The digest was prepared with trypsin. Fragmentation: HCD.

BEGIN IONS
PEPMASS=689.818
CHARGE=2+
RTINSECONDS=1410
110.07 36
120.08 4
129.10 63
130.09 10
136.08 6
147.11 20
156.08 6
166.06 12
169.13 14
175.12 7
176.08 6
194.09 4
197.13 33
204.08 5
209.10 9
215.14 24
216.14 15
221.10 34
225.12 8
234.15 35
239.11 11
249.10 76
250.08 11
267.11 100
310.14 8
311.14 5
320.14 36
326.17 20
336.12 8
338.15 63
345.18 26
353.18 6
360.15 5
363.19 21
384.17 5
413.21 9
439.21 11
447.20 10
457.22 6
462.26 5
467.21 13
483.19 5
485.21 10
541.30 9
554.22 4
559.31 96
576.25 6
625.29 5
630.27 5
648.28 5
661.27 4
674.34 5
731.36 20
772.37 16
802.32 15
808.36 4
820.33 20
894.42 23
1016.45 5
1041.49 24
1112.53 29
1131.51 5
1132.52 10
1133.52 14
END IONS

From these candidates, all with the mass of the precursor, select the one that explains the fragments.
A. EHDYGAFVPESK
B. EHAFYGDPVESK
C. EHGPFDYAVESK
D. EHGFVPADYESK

Answer: B
How many b and y ions match? 9 for A, 16 for B, 8 for C and 7 for D.

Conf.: confident, 99%
Fragment matches:
  110.07 H immonium
  120.08 F immonium
  129.10 y1-18
  130.09 y1-17
  136.08 Y immonium
  147.11 y1
  169.13 PV-28 internal
  197.13 PV internal
  209.10 HA internal
  216.14 y2-18
  234.15 y2
  239.11 a2
  249.10 b2-18
  267.11 b2
  311.14 FY internal
  320.14 b3-18
  326.17 PVE internal
  336.12 YGD internal
  338.15 b3
  345.18 y3-18
  363.19 y3
  413.21 PVES internal
  457.22 a4
  462.26 y4
  467.21 b4-18
  483.19 FYGD internal
  485.21 b4
  541.30 y5-18
  559.31 y5
  630.27 b5-18
  648.28 b5
  674.34 y6
  731.36 y7
  802.32 b7-18
  820.33 b7
  894.42 y8
  1016.45 b9
  1041.49 y9
  1112.53 y10